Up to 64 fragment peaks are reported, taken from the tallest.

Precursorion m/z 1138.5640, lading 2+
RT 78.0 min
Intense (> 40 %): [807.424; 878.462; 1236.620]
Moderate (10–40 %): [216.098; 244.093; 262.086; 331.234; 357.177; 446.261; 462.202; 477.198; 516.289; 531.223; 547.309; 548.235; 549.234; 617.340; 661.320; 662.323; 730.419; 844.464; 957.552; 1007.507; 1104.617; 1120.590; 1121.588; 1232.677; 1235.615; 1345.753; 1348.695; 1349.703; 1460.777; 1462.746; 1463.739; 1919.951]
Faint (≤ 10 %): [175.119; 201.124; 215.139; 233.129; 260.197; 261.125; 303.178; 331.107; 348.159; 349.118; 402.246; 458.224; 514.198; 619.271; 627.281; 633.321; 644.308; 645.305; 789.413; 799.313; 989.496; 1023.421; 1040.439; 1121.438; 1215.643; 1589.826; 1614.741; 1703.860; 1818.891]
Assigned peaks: 175.119 -> y_1+; 216.098 -> a_2+; 244.093 -> b_2+; 303.178 -> y_2+; 357.177 -> b_3+; 402.246 -> y_3+; 458.224 -> b_4+; 516.289 -> y_4+; 617.340 -> y_5+; 730.419 -> y_6+; 799.313 -> b_7-NH3+; 844.464 -> y_7+; 957.552 -> y_8+; 1104.617 -> y_9+; 1215.643 -> y_10-NH3+; 1232.677 -> y_10+; 1345.753 -> y_11+; 1460.777 -> y_12+; 1589.826 -> y_13+; 1703.860 -> y_14+; 1818.891 -> y_15+; 1919.951 -> y_16+
Match: NELTDNEDLQFLNLTNVQR
ID confidence: almost certain, 99%
Formula: C96H154N28O36; Precursor error: +2.4 ppm; Backbone bonds with an ion: 17 of 18; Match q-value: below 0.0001; Protein: Uncharacterized protein (EHI_098390, C4LXC1); Position in protein: 388-406; Organism: Entamoeba histolytica; Observed mass: 2275.113 Da; Order not shown by the fragments: N1-E2

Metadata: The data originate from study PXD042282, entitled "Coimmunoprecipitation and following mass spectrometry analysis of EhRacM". In terms of species, the sample is from Entamoeba histolytica HM-1:IMSS. Sample conditions: strain: HM-1:IMSS; material: trophozoites; genotype: HA-EhRacM overexpression; treatment: DSP crosslinking; medium: BIS medium; extract: anti-HA co-immunoprecipitation eluate. The proteins had been digested by trypsin. The experiment used Orbitrap Fusion Lumos as its mass spectrometer.